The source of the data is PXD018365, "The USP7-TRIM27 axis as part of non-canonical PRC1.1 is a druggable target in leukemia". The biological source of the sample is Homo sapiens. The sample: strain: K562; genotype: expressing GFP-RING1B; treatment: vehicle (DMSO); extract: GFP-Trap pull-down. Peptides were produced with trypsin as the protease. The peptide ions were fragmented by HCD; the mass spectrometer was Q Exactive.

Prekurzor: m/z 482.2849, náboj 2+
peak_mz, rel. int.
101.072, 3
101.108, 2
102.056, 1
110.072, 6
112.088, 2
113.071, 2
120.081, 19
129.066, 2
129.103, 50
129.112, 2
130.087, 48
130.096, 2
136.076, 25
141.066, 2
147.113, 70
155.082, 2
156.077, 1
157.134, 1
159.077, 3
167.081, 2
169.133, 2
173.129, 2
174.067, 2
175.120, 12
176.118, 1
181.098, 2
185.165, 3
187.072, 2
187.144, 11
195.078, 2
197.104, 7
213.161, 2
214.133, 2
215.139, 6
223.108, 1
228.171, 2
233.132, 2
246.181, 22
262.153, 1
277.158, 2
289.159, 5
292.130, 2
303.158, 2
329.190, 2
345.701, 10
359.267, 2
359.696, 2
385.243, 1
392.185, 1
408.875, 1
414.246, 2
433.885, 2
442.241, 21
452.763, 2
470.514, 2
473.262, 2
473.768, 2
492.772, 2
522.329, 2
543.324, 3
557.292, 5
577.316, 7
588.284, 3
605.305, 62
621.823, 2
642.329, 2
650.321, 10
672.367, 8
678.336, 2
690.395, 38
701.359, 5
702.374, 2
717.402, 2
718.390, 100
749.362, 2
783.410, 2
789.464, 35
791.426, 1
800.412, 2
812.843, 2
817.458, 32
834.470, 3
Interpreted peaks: 101.11 = imm K, 102.06 = imm E, 112.09 = imm R-17, 129.10 = y1-18, 129.11 = imm R, 130.09 = y1-17, 136.08 = imm Y, 147.11 = y1, 185.17 = internal LV-28, 197.10 = b2-17, 213.16 = internal LV, 214.13 = b2, 228.17 = y2-18, 246.18 = y2, 303.16 = b5^2, 359.27 = y3, 359.70 = b6^2, 392.19 = internal VEY, 414.25 = a4, 442.24 = b4, 473.77 = precursor-17^2, 522.33 = y4, 588.28 = b5-17, 605.31 = b5, 690.40 = a6, 701.36 = b6-17, 718.39 = b6, 789.46 = a7, 817.46 = b7
Candidate: GRVEYLVK
Probability: 0.98
Alternatives: nothing close
PTMs: none
Molecular formula: C44H74N12O12
Calculated mass: 962.5549 Da
Precursor mass error: +0.3 ppm
Backbone bonds with an ion: 5 of 7
Protein match: E3 SUMO-protein ligase CBX4 (CBX4, O00257)
Protein's organism: Homo sapiens
Neutral mass: 962.555 Da
Order taken from the database: G1-R2, V3-E4